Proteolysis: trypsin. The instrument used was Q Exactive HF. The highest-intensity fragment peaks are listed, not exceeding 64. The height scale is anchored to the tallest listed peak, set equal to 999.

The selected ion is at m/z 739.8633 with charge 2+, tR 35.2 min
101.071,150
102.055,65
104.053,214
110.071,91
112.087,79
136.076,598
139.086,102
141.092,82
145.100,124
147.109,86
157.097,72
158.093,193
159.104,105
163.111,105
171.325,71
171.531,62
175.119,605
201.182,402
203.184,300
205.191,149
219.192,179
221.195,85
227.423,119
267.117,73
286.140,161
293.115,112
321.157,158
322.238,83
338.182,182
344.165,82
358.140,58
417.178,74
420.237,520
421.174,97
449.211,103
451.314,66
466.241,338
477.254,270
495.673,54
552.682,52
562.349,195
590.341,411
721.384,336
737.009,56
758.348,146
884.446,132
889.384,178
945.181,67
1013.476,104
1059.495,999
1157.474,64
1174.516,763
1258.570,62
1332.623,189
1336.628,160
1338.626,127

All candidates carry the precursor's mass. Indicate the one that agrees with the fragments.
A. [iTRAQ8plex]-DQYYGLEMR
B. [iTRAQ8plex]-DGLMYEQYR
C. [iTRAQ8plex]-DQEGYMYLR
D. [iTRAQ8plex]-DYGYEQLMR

Option B: [iTRAQ8plex]-DGLMYEQYR. Counting the matched b and y ions gives 3 for A, 12 for B, 3 for C and 3 for D.

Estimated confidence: 0.99
Peak assignments:
m/z 101.071: immonium Q
m/z 102.055: immonium E
m/z 104.053: immonium M
m/z 112.087: immonium R-NH3
m/z 136.076: immonium Y
m/z 158.093: y1-NH3
m/z 175.119: y1
m/z 293.115: int(YE)
m/z 321.157: y2-NH3
m/z 338.182: y2
m/z 420.237: b1
m/z 421.174: int(YEQ)
m/z 449.211: y3-NH3
m/z 466.241: y3
m/z 477.254: b2
m/z 562.349: a3
m/z 590.341: b3
m/z 721.384: b4
m/z 758.348: y5
m/z 884.446: b5
m/z 889.384: y6
m/z 1013.476: b6
m/z 1059.495: y8